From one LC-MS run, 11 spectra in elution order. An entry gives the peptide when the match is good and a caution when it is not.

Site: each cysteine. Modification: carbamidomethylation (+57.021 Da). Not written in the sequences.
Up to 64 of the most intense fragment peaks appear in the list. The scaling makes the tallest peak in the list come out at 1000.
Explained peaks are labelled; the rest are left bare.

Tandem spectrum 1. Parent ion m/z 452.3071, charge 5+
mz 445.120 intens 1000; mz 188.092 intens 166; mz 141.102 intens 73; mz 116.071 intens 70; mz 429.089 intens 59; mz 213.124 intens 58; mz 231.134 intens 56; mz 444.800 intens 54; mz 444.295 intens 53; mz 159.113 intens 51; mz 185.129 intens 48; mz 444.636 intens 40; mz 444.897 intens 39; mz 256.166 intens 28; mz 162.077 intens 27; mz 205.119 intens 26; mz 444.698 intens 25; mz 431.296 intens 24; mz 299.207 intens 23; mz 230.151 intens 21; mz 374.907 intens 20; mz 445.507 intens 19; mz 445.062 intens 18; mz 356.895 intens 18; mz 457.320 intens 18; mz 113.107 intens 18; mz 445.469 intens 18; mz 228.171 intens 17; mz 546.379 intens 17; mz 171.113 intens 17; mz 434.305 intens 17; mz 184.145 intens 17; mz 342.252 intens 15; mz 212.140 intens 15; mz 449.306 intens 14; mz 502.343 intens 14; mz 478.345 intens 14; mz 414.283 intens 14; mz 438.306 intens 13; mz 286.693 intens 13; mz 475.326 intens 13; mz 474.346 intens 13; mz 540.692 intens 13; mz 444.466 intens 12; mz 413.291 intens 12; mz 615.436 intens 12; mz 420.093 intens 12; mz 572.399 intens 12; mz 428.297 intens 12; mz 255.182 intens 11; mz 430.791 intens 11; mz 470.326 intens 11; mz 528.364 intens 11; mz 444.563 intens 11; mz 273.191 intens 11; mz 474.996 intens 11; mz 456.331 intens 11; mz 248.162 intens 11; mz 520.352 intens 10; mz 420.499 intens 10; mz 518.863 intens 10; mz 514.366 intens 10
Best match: none found

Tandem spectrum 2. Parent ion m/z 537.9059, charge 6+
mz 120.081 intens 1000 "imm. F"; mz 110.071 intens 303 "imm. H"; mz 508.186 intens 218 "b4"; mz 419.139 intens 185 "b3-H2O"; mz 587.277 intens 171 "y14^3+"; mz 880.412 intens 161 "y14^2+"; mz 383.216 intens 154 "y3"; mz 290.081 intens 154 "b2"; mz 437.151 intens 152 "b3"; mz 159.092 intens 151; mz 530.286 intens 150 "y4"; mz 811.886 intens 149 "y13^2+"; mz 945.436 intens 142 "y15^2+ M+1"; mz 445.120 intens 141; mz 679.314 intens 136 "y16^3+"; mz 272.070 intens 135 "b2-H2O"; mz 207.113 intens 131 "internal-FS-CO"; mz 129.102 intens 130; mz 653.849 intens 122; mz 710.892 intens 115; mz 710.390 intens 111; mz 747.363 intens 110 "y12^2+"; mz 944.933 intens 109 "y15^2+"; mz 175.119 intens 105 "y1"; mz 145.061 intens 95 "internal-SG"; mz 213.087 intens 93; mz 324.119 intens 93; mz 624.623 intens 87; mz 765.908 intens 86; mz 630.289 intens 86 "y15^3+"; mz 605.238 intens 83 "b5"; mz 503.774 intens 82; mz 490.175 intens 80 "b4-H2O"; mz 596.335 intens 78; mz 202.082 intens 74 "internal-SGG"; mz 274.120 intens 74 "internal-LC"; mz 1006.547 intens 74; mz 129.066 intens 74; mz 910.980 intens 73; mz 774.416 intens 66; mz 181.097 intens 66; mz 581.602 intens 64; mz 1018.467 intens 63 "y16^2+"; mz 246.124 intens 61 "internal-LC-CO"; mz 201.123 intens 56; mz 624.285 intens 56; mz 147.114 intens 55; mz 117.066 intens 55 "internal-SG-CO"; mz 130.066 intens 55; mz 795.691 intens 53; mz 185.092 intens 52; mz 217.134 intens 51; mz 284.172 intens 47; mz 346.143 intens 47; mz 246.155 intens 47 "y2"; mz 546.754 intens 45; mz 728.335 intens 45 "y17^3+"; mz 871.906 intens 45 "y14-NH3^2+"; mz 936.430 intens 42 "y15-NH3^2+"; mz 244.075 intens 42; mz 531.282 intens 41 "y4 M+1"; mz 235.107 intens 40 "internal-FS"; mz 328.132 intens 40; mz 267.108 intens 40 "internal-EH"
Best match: ECFAPFSGGSFFEHEGRPLCENHFHAR
P(correct): 99%
Lower-ranked matches: none close
Modifications: only the fixed ones
Calculated mass: 3221.3985 Da
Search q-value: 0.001
Source protein: Transforming growth factor beta-1-induced transcript 1 protein (TGFB1I1, O43294)
Species: Homo sapiens

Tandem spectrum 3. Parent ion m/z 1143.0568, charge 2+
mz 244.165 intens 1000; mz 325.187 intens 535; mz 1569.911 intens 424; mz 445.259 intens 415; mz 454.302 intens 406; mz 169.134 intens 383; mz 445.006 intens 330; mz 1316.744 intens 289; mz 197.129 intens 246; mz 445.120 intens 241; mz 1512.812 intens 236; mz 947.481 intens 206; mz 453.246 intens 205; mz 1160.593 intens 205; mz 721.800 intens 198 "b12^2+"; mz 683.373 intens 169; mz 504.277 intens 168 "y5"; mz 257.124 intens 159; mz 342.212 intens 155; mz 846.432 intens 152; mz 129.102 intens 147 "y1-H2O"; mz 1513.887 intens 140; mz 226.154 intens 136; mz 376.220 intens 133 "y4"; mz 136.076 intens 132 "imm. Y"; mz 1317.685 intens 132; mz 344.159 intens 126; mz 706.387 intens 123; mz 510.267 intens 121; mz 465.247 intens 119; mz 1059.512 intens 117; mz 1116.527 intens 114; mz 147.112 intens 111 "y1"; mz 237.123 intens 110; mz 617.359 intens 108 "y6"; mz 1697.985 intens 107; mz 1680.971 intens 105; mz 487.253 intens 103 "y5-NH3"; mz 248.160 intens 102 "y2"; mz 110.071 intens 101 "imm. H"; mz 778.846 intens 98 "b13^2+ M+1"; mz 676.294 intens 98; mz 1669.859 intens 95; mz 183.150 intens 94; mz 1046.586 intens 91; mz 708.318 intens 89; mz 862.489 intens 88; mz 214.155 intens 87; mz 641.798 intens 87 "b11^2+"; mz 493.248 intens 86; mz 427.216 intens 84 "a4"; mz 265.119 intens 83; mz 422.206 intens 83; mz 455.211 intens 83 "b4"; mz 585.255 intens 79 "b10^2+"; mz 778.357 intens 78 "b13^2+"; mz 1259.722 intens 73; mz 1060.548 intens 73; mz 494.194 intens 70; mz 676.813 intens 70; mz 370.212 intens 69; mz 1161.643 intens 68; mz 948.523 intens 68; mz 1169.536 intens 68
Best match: VSMHQDNHGYICLLIQGATK
P(correct): 90%
Lower-ranked matches: none close
Modifications: only the fixed ones
Calculated mass: 2284.1093 Da
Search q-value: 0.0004
Source protein: Palladin (PALLD, Q8WX93)
Species: Homo sapiens
Further peaks fit a co-eluting peptide: YTPVQQGPVGVNVTYGGDPIPK (2+), giving 244.165 -> y2; 265.119 -> b2; 454.302 -> y4; 683.373 -> y7; 846.432 -> y8; 947.481 -> y9; 1160.593 -> y11; 1512.812 -> y15

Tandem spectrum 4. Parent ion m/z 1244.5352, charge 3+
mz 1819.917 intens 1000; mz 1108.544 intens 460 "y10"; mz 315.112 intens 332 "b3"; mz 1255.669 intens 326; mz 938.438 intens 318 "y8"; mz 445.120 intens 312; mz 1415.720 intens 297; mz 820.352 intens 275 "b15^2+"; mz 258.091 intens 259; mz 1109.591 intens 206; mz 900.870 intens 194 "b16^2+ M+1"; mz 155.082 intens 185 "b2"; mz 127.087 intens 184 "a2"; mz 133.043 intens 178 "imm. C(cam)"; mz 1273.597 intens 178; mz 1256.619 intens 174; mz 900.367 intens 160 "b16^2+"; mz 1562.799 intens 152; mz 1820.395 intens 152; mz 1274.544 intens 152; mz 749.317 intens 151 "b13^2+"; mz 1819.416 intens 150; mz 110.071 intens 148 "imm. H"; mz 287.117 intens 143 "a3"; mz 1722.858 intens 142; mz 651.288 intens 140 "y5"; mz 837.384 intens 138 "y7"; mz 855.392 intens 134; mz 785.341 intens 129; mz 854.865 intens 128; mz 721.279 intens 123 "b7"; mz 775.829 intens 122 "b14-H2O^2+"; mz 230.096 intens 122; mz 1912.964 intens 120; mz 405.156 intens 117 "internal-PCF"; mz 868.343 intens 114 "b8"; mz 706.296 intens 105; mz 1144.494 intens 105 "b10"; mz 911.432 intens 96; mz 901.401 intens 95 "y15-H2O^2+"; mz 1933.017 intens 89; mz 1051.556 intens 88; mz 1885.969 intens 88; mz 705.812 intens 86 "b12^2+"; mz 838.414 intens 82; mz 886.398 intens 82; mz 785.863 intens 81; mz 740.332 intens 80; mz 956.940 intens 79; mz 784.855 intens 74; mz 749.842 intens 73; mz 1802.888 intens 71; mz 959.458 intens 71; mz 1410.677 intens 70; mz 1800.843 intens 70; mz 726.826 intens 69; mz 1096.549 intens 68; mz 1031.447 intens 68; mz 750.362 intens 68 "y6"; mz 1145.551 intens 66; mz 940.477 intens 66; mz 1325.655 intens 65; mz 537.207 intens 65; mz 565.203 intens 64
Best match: GPCPDGHFYLEHSAACLPCFCFGITSVCQSTR
P(correct): 99%
Lower-ranked matches: none close
Modifications: only the fixed ones
Calculated mass: 3730.5884 Da
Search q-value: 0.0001
Source protein: Basement membrane-specific heparan sulfate proteoglycan core protein (HSPG2, P98160)
Species: Homo sapiens

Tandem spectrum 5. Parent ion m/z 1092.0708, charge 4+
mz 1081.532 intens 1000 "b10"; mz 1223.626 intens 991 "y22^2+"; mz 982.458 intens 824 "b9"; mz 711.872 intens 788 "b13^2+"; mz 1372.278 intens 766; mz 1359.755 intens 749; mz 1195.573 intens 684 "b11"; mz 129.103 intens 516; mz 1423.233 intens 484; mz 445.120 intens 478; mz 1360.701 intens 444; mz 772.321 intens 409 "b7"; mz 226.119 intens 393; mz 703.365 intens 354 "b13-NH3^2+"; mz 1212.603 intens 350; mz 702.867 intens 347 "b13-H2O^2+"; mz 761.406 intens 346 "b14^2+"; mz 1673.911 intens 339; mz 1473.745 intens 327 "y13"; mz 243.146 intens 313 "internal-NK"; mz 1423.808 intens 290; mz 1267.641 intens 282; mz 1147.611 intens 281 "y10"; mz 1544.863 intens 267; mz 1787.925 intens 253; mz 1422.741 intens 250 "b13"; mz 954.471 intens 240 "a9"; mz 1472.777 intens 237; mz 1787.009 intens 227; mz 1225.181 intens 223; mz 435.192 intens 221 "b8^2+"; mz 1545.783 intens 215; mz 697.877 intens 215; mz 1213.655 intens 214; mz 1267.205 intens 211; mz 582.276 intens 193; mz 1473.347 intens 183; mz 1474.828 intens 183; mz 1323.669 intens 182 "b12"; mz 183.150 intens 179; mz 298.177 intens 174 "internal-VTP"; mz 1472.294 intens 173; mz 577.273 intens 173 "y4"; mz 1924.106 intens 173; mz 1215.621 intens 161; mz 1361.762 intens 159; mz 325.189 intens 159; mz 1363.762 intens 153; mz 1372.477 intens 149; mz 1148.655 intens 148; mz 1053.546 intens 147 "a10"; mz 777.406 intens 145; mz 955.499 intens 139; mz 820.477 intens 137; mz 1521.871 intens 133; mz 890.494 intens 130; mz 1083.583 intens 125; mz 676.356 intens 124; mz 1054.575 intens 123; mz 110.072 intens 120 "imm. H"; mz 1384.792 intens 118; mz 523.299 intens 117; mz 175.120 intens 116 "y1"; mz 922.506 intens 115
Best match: DGQERDAPIVNKVVTPLSPPTNLHLEANPDTGVLTVSWER
P(correct): 90%
Lower-ranked matches: none close
Modifications: none
Calculated mass: 4364.2401 Da
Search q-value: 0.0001
Source protein: Fibronectin (FN1, P02751)
Species: Homo sapiens

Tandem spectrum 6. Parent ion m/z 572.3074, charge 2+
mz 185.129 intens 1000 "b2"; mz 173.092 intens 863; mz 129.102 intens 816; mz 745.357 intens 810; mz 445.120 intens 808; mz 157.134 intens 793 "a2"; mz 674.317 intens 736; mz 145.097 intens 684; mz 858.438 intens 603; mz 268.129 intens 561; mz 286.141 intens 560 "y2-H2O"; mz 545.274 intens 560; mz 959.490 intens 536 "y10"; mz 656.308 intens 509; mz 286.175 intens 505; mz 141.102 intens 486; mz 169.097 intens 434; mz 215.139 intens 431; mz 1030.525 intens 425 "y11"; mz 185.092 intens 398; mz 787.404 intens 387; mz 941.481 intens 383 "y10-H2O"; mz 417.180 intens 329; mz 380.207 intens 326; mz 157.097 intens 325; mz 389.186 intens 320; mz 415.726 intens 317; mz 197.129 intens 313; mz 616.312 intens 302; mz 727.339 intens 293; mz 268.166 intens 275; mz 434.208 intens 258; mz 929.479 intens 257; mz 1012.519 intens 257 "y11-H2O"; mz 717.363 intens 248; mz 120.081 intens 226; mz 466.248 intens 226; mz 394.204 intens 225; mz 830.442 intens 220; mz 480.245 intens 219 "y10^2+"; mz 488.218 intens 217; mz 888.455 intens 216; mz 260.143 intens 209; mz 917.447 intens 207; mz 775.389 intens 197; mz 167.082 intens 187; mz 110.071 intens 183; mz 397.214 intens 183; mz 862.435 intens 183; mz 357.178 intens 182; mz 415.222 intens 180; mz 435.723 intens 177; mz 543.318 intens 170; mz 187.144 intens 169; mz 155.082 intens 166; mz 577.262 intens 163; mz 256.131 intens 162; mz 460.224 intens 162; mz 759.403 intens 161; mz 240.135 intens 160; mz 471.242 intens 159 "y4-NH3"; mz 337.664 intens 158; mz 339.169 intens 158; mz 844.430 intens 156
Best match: LASGQAAGALER
P(correct): 60%
Lower-ranked matches: ALEAAQQEKR, 5%

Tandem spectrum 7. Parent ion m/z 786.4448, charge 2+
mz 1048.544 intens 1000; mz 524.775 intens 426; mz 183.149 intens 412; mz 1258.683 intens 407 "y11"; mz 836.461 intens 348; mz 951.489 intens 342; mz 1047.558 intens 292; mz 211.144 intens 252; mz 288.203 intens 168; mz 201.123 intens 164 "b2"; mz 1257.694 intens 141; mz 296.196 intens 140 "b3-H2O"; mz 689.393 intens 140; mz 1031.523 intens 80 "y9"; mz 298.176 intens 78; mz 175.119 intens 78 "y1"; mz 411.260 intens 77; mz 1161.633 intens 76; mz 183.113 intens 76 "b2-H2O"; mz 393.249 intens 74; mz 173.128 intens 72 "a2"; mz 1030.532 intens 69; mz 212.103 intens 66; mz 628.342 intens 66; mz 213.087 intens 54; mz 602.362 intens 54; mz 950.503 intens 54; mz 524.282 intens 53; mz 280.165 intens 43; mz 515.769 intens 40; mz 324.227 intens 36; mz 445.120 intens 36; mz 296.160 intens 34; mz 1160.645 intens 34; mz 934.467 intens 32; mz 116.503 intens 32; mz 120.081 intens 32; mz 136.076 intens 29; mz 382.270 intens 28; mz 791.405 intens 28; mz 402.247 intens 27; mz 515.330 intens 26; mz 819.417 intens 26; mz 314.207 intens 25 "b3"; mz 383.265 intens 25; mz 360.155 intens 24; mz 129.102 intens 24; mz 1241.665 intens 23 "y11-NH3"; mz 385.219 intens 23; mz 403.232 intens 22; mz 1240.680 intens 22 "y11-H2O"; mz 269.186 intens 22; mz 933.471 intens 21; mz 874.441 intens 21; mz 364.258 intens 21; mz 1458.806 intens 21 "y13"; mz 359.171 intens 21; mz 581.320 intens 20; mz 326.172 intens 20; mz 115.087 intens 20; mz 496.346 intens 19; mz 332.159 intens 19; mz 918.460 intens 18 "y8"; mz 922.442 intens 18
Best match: LSLNILRAAMQGER
P(correct): 90%
Lower-ranked matches: none close
Modifications: none
Calculated mass: 1570.8613 Da
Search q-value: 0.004
Source protein: OTU domain-containing protein 7A (OTUD7A, Q8TE49)
Species: Homo sapiens

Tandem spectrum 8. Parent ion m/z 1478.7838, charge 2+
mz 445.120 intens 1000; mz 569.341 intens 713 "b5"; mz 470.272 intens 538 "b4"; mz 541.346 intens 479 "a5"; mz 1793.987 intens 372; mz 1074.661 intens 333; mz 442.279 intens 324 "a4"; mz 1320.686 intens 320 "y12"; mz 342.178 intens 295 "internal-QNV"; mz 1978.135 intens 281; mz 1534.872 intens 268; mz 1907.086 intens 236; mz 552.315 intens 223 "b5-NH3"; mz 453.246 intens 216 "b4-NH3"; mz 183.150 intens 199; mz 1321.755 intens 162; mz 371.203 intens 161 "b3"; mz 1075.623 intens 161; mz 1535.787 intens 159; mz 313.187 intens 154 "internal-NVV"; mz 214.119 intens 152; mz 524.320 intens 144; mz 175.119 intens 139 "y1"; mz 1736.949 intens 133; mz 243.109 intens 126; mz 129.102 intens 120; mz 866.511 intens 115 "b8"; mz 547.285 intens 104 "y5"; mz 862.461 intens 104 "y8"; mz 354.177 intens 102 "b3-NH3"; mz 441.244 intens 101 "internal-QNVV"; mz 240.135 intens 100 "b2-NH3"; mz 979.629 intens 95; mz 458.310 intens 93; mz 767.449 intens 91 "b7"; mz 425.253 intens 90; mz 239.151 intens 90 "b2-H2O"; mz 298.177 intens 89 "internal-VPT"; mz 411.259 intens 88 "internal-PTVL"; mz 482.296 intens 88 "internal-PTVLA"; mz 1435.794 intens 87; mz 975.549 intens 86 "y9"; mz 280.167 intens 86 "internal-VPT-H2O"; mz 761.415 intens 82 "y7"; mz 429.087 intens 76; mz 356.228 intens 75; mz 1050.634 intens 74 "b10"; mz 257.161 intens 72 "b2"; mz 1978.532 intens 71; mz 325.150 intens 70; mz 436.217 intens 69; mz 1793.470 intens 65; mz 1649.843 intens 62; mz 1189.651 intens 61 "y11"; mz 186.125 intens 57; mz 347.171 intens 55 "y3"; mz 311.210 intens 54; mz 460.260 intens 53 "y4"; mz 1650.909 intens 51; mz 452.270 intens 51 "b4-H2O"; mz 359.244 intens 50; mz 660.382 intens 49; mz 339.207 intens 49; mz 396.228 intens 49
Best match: KQNVVPTVLALGSDVDMDVLTTLSLGDR
P(correct): 99%
Lower-ranked matches: none close
Modifications: none
Calculated mass: 2955.5587 Da
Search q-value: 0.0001
Source protein: Collagen alpha-2(VI) chain (COL6A2, P12110)
Species: Homo sapiens

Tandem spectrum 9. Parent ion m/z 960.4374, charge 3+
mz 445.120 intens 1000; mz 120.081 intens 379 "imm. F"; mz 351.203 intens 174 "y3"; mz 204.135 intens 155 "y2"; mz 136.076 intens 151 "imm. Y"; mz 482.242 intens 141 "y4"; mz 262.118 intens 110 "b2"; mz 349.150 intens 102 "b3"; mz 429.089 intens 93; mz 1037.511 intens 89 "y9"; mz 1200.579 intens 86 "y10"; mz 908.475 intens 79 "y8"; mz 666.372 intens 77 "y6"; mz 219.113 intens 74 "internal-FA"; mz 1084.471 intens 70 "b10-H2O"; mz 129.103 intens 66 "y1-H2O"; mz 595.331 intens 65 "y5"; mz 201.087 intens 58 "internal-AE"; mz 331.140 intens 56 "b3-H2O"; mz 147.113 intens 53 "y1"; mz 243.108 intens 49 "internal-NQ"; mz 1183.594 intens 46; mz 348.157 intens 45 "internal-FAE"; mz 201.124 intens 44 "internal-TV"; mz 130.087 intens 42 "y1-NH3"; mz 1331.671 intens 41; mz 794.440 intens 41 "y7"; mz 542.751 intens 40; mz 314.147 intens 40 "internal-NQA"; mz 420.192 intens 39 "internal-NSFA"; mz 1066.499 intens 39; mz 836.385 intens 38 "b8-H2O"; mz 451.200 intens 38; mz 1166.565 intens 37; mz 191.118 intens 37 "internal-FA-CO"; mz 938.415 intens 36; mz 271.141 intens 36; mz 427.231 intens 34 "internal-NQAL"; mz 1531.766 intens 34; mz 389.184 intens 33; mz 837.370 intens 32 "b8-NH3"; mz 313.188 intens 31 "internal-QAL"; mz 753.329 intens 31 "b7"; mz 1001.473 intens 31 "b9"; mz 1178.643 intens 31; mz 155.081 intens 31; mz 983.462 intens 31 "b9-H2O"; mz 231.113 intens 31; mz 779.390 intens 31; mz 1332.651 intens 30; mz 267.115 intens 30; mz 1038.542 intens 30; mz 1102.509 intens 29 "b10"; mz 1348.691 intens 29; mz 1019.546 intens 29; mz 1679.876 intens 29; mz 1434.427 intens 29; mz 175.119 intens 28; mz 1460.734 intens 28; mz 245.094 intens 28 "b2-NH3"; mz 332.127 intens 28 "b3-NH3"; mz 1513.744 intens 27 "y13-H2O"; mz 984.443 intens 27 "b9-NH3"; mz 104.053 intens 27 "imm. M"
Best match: FNSFAEGTFTVFAEMYENQALMFGK
P(correct): 99%
Lower-ranked matches: none close
Modifications: none
Calculated mass: 2878.2982 Da
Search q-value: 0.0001
Source protein: Myoferlin (MYOF, Q9NZM1)
Species: Homo sapiens

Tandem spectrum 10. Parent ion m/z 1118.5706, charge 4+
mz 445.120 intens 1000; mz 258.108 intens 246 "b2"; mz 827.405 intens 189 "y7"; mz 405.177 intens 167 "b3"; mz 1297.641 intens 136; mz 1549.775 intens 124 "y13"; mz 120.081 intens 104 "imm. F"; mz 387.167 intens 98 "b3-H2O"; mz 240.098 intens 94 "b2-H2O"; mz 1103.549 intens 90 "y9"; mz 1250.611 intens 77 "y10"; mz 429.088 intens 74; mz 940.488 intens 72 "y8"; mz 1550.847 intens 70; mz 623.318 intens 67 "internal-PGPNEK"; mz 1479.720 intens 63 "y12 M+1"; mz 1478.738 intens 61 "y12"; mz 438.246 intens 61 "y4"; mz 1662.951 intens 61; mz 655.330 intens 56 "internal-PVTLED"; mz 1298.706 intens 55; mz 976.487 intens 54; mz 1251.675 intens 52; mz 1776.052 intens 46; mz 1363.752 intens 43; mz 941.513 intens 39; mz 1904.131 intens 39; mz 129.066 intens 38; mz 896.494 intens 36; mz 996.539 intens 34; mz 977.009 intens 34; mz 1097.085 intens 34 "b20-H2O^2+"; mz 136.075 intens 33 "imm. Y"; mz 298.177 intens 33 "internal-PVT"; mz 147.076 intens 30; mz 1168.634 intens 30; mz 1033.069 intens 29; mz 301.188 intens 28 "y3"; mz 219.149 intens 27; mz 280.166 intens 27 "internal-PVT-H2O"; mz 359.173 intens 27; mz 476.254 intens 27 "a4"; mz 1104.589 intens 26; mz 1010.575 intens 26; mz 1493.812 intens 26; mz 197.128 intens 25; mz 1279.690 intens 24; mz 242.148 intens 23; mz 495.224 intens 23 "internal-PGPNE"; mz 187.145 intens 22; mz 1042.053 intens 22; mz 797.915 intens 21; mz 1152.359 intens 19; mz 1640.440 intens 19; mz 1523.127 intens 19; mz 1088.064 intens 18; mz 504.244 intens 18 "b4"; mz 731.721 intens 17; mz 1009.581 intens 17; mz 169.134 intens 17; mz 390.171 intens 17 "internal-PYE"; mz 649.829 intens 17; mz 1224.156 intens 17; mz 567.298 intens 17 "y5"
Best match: EQFVPGPNEKPLYTAEPVTLEDLQLLADLFYLPYEHGPK
P(correct): 90%
Lower-ranked matches: none close
Modifications: none
Calculated mass: 4470.2675 Da
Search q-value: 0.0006
Source protein: Protein O-GlcNAcase (OGA, O60502)
Species: Homo sapiens

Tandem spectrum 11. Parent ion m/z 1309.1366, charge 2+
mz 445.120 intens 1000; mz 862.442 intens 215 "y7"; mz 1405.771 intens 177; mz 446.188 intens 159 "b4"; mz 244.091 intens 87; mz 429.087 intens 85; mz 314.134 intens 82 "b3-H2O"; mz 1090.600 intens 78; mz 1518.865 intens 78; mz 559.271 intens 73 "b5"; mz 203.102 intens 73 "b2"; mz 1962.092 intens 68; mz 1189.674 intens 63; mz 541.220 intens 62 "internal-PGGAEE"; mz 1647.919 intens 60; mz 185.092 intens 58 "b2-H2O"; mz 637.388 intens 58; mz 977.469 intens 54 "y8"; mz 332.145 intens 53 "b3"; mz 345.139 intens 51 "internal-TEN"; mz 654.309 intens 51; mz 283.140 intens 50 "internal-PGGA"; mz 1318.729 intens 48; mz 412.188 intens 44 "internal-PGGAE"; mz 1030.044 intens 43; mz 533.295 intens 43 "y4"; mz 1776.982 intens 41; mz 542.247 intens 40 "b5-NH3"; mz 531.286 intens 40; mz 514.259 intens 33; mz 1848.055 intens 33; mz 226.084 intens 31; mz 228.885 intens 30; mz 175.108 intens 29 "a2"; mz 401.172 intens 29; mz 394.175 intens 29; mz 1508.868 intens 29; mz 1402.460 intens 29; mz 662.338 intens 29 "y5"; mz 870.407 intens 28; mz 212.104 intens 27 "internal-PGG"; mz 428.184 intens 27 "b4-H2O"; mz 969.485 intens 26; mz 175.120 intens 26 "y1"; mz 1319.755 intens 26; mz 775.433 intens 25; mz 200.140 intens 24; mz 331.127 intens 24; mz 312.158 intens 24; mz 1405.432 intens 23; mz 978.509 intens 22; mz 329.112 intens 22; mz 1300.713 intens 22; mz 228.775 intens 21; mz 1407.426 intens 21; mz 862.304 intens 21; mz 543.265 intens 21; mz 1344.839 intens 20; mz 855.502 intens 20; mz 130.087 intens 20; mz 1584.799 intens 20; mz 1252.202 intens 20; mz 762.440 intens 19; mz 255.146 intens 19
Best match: TTENIPGGAEEISEVLDSLENLMR
P(correct): 90%
Lower-ranked matches: none close
Modifications: none
Calculated mass: 2616.2589 Da
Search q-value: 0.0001
Source protein: Dystrophin (DMD, P11532)
Species: Homo sapiens

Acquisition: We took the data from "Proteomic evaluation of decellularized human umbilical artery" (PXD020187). The biological material was derived from Homo sapiens. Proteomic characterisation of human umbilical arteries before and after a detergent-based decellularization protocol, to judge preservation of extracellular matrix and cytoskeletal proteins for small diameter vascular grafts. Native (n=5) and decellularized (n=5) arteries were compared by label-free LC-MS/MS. The sample: material: umbilical artery; treatment: decellularized (CHAPS then SDS detergent). Digestion enzyme: trypsin. Instrument: LTQ; fragmentation: HCD.